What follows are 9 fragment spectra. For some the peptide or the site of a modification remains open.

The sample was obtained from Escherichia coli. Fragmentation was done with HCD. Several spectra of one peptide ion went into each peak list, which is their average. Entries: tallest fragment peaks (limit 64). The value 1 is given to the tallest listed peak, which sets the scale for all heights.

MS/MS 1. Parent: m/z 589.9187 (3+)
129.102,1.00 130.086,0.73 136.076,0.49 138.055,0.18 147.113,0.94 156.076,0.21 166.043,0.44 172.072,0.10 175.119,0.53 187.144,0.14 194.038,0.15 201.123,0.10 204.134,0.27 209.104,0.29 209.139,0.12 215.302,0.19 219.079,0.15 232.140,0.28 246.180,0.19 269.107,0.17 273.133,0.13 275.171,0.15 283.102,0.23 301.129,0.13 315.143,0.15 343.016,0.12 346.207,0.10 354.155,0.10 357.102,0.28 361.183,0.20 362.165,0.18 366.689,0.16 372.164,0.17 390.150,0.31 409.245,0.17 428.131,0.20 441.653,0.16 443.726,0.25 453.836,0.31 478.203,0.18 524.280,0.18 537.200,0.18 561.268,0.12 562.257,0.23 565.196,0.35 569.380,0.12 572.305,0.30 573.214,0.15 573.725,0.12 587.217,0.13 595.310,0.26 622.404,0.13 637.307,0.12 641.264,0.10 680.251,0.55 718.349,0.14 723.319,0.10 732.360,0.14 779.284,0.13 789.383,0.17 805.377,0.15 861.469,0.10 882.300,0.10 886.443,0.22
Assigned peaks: 175.119 (y1), 232.140 (y2), 562.257 (y5), 718.349 (y7), 805.377 (y8)
Peptide: N(+0.98)GN(+0.98)PSGEGFTSGVTNN(+0.98)GR [likely, 80%]; alternatively N(+0.98)GN(+0.98)PSGEGFTSGVTN(+0.98)NGR [unlikely, 5%]

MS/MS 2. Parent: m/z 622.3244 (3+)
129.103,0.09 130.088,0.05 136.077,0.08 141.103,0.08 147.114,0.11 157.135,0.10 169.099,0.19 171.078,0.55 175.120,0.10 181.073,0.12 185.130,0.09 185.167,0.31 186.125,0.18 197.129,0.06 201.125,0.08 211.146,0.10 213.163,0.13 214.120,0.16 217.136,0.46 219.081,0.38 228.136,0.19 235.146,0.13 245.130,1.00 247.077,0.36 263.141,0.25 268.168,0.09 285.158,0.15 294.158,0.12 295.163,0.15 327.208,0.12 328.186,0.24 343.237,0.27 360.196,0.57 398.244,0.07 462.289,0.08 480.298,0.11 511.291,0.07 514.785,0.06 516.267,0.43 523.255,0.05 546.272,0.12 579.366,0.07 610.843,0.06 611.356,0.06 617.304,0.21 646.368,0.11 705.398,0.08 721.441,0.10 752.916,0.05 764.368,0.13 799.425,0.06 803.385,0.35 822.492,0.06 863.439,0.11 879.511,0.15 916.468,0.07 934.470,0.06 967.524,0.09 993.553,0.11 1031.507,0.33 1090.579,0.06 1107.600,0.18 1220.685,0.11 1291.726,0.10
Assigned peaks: 147.114 (y1), 343.237 (y3), 480.298 (y4), 721.441 (y6), 822.492 (y7), 879.511 (y8), 993.553 (y9), 1107.600 (y10), 1220.685 (y11), 610.843 (y11^2+), 1291.726 (y12), 646.368 (y12^2+), 247.077 (b2), 129.103 (y1-18), 130.088 (y1-17), 462.289 (y4-18), 1090.579 (y10-17), 219.081 (a2), 328.186 (internal-IN(+0.98)V), 398.244 (internal-VALN)
Peptide: N(+0.98)MIN(+0.98)VALNNGTLQHPVK [confident, 99%]

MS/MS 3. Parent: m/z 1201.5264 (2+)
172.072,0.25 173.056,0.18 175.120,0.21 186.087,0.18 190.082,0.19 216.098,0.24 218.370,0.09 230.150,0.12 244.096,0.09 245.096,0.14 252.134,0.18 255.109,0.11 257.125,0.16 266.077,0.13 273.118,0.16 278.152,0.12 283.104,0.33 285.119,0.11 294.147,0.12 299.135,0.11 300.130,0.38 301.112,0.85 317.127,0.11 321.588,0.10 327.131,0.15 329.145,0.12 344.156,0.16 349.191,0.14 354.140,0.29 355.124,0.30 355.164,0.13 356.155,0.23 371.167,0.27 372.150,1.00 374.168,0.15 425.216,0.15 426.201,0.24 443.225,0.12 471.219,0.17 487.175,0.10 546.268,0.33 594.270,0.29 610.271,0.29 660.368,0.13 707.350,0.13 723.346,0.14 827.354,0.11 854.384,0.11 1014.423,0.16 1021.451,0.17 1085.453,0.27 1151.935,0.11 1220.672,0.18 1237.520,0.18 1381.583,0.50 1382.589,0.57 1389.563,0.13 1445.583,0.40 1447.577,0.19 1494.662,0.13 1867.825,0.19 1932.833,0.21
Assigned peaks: 278.152 (y2), 349.191 (y3), 610.271 (y6), 723.346 (y7), 854.384 (y8), 1014.423 (y9), 1085.453 (y10), 1445.583 (y14), 173.056 (b2), 301.112 (b3), 372.150 (b4), 471.219 (b5), 546.268 (y6-64), 1021.451 (y10-64), 1237.520 (y12-64), 1381.583 (y14-64), 1494.662 (y15-64), 1867.825 (y19-64), 283.104 (b3-18), 354.140 (b4-18), 355.124 (b4-17), 827.354 (b9-17), 273.118 (a3), 344.156 (a4), 443.225 (a5), 257.125 (internal-GQA), 374.168 (internal-GTNT), 1382.589 (y14-64 13C)
Peptide: N(+0.98)GQAVGTNTIGSSEAC(+57.02)MLGGM(+15.99)AMK [probable, 85%]; alternatively NGQAVGTN(+0.98)TIGSSEAC(+57.02)M(+15.99)LGGMAMK [unlikely, 10%]; alternatively NGQAVGTN(+0.98)TIGSSEAC(+57.02)MLGGM(+15.99)AMK [unlikely, 5%]

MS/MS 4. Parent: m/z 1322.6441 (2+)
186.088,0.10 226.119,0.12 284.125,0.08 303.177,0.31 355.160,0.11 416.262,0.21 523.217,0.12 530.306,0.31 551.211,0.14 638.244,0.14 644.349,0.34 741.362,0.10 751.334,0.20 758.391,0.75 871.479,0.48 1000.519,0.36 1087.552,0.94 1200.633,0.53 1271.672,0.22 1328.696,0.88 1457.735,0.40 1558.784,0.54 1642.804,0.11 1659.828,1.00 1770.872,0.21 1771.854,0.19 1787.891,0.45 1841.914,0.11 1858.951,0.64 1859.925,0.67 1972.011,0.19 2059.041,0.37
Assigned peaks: 303.177 (y2), 416.262 (y3), 530.306 (y4), 644.349 (y5), 758.391 (y6), 871.479 (y7), 1000.519 (y8), 1087.552 (y9), 1200.633 (y10), 1271.672 (y11), 1328.696 (y12), 1457.735 (y13), 1558.784 (y14), 1659.828 (y15), 1787.891 (y16), 1972.011 (y18), 2059.041 (y19), 186.088 (b2), 741.362 (y6-17), 1642.804 (y15-17), 1770.872 (y16-17), 1841.914 (y17-17), 1771.854 (y16-17 13C)
Peptide: NAN(+0.98)DGISLAQTTEGALSEINNNLQR [likely, 80%]; alternatively N(+0.98)ANDGISLAQTTEGALSEINNNLQR [unlikely, 20%]

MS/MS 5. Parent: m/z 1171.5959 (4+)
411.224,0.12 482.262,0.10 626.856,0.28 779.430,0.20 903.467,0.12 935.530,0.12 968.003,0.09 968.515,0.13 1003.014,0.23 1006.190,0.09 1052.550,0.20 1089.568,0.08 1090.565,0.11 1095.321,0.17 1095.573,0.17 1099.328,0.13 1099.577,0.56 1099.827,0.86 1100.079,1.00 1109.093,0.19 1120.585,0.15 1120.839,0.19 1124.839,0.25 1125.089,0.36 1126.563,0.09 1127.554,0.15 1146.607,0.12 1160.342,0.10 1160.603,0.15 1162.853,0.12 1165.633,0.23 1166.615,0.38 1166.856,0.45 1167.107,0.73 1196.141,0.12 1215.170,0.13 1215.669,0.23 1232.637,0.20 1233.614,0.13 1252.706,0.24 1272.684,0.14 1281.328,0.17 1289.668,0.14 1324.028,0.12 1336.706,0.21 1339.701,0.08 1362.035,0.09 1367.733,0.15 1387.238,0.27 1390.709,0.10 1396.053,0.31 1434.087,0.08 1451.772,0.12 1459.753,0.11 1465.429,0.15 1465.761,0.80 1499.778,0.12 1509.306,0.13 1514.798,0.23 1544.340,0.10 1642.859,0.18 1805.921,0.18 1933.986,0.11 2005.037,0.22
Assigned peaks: 411.224 (y3), 482.262 (y4), 779.430 (y7), 935.530 (y8), 1252.706 (y11), 626.856 (y11^2+), 1367.733 (y12), 1514.798 (y13), 1642.859 (y14), 1805.921 (y15), 903.467 (y15^2+), 1933.986 (y16), 2005.037 (y17), 1003.014 (y17^2+), 1052.550 (y18^2+), 1109.093 (y19^2+), 1165.633 (y20^2+), 1215.170 (y21^2+), 1272.684 (y22^2+), 1336.706 (y23^2+), 1387.238 (y24^2+), 1006.190 (y26^3+), 1160.603 (y31^3+), 1232.637 (y33^3+), 1434.087 (y38^3+), 1089.568 (b10), 1100.079 (y19-18^2+), 1499.778 (y26-18^2+), 1167.107 (p-18^4+), 1215.669 (y21^2+ 13C)
Peptide: NATPITN(+0.98)KFTN(+0.98)TSGFAN(+0.98)KTQDVLLVAQYQFDFGLRPSIAYTK [possible, 45%]; alternatively N(+0.98)ATPITNKFTN(+0.98)TSGFAN(+0.98)KTQDVLLVAQYQFDFGLRPSIAYTK [unlikely, 25%]; alternatively N(+0.98)ATPITN(+0.98)KFTNTSGFAN(+0.98)KTQDVLLVAQYQFDFGLRPSIAYTK [unlikely, 15%]; alternatively N(+0.98)ATPITN(+0.98)KFTN(+0.98)TSGFANKTQDVLLVAQYQFDFGLRPSIAYTK [unlikely, 10%]

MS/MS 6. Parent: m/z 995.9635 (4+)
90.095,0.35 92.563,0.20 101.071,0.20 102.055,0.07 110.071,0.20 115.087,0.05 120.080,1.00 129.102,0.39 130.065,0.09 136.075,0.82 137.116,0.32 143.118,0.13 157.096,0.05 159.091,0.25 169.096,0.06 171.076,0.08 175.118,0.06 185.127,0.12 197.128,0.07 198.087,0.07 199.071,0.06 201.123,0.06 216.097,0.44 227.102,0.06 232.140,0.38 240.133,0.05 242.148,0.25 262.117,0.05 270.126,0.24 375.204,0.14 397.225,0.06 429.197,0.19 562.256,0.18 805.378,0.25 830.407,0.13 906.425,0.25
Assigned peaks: 175.118 (y1), 232.140 (y2), 562.256 (y5), 805.378 (y8), 906.425 (y9), 216.097 (b2), 198.087 (b2-18), 199.071 (b2-17), 129.102 (internal-GV-28), 157.096 (internal-GV), 201.123 (internal-VT), 262.117 (internal-NF), 375.204 (internal-LNF), 101.071 (immonium Q), 102.055 (immonium E), 120.080 (immonium F), 136.075 (immonium Y)
Peptide: NTDFFGLVDGLNFAVQYQGKN(+0.98)GNPSGEGFTSGVTNN(+0.98)GR [possible, 40%]; alternatively NTDFFGLVDGLNFAVQYQGKNGN(+0.98)PSGEGFTSGVTNN(+0.98)GR [unlikely, 10%]; alternatively NTDFFGLVDGLN(+0.98)FAVQYQGKNGNPSGEGFTSGVTNN(+0.98)GR [unlikely, 10%]; alternatively other [possible, 40%]

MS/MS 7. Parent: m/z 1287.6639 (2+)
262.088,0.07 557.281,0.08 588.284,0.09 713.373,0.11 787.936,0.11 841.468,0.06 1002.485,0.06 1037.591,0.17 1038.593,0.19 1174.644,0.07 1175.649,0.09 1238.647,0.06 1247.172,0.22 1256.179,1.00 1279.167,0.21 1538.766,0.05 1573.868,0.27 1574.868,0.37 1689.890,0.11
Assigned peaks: 557.281 (y5), 713.373 (y7), 841.468 (y8), 1037.591 (y10), 1174.644 (y11), 1573.868 (y15), 262.088 (b2), 588.284 (b5), 1279.167 (p-17^2+), 1038.593 (y10 13C), 1175.649 (y11 13C), 1574.868 (y15 13C)
Peptide: NM(+15.99)INVALNN(+0.98)GTLQHPVKGVHTGSR [probable, 85%]; alternatively other [unlikely, 15%]

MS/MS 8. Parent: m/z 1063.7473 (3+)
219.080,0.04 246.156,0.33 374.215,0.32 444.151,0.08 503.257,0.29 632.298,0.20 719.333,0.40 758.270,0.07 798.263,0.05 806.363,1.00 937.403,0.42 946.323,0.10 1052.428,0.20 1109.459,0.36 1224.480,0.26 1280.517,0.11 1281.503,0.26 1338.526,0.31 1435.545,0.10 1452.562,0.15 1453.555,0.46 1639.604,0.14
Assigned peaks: 246.156 (y2), 374.215 (y3), 503.257 (y4), 632.298 (y5), 719.333 (y6), 806.363 (y7), 937.403 (y8), 1052.428 (y9), 1109.459 (y10), 1224.480 (y11), 1281.503 (y12), 1338.526 (y13), 1453.555 (y14), 1639.604 (y16), 1435.545 (y14-18), 946.323 (b10-17), 219.080 (internal-MS)
Peptide: NASNDGSEGMLGAGTGMDAN(+0.98)GGN(+0.98)GN(+0.98)MSSEEQAR [possible, 55%]; alternatively N(+0.98)ASNDGSEGMLGAGTGMDANGGN(+0.98)GN(+0.98)MSSEEQAR [unlikely, 25%]; alternatively NASN(+0.98)DGSEGMLGAGTGMDANGGN(+0.98)GN(+0.98)MSSEEQAR [unlikely, 5%]

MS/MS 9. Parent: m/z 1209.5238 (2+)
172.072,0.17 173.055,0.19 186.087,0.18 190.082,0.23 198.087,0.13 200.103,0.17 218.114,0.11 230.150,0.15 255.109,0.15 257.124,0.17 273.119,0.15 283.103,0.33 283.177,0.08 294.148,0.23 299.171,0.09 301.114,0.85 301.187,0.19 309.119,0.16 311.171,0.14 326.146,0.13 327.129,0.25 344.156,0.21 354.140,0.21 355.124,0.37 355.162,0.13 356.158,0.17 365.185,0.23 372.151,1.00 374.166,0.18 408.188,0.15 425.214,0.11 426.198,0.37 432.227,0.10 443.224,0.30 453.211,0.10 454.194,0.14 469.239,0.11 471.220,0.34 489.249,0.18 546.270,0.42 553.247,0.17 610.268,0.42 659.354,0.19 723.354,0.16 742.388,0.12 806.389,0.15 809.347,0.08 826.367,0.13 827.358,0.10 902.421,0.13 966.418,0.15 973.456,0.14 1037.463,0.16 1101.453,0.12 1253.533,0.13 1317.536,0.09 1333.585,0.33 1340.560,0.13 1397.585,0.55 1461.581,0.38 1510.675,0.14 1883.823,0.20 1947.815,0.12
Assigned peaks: 294.148 (y2), 365.185 (y3), 553.247 (y5), 610.268 (y6), 723.354 (y7), 1101.453 (y10), 1317.536 (y12), 1461.581 (y14), 1947.815 (y19), 173.055 (b2), 301.114 (b3), 372.151 (b4), 471.220 (b5), 230.150 (y2-64), 301.187 (y3-64), 432.227 (y4-64), 489.249 (y5-64), 546.270 (y6-64), 659.354 (y7-64), 806.389 (y8-64), 966.418 (y9-64), 1037.463 (y10-64), 1253.533 (y12-64), 1340.560 (y13-64), 1397.585 (y14-64), 1510.675 (y15-64), 1883.823 (y19-64), 283.103 (b3-18), 354.140 (b4-18), 355.124 (b4-17), 453.211 (b5-18), 454.194 (b5-17), 826.367 (b9-18), 827.358 (b9-17), 273.119 (a3), 344.156 (a4), 443.224 (a5), 186.087 (internal-GQ), 200.103 (internal-QA), 257.124 (internal-GQA), 299.171 (internal-QAV), 374.166 (internal-GTNT)
Peptide: N(+0.98)GQAVGTNTIGSSEAC(+57.02)M(+15.99)LGGMAM(+15.99)K [confident, 98%]